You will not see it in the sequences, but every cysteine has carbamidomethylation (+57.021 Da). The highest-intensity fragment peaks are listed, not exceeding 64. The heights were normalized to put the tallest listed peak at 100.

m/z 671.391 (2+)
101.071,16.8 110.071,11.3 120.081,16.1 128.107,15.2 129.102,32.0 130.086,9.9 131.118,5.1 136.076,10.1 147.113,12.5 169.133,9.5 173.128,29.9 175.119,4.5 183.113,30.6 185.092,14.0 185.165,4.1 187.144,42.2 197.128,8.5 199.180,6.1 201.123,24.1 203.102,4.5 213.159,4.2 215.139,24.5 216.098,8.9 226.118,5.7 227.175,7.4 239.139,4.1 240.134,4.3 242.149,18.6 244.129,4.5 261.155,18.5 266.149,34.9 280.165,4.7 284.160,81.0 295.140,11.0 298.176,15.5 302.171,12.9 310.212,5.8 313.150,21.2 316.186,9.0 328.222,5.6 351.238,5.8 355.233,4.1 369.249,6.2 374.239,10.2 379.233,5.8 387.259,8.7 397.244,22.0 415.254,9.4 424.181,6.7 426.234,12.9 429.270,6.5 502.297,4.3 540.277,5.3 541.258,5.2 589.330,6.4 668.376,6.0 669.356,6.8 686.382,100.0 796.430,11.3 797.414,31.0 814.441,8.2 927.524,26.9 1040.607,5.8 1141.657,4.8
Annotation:
  101.071 Imm-Q
  129.102 y1-H2O+
  130.086 y1-NH3+
  147.113 y1+
  173.128 a2+
  183.113 b2-H2O+
  185.092 internal-PS
  187.144 internal-TI-CO
  197.128 internal-TI-H2O
  199.180 internal-IL-CO
  201.123 b2+
  203.102 internal-TT
  215.139 internal-TI
  216.098 internal-SQ
  226.118 internal-QP
  227.175 internal-IL
  242.149 internal-LQ
  244.129 y2-NH3+
  261.155 y2+
  284.160 b3-H2O+
  295.140 internal-QPS-H2O
  298.176 internal-TTI-H2O
  302.171 b3+
  310.212 internal-TIL-H2O
  313.150 internal-QPS
  316.186 internal-TTI
  328.222 internal-TIL
  355.233 internal-ILQ
  374.239 y3+
  387.259 a4+
  397.244 b4-H2O+
  415.254 b4+
  426.234 internal-LQPS
  429.270 internal-TTIL
  502.297 y4+
  540.277 internal-PSQLN
  589.330 y5+
  668.376 y6-H2O+
  669.356 y6-NH3+
  686.382 y6+
  796.430 y7-H2O+
  797.414 y7-NH3+
  814.441 y7+
  927.524 y8+
  1040.607 y9+
  1141.657 y10+
Peptide candidates:
1) VTTILQPSQLNK [99%]
Elemental formula: C59H104N16O19
Theoretical neutral mass: 1340.7664 Da
Matched intensity: 83%
Bonds covered: 10 of 11
From protein: Lipopolysaccharide export system protein LptA (lptA, B6EMA4)

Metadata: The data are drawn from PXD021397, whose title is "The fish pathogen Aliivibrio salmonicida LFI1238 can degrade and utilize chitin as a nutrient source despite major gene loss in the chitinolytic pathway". The sample material stems from Aliivibrio salmonicida LFI1238. The digesting enzyme was trypsin. The instrument was Q Exactive, and the fragmentation method was HCD.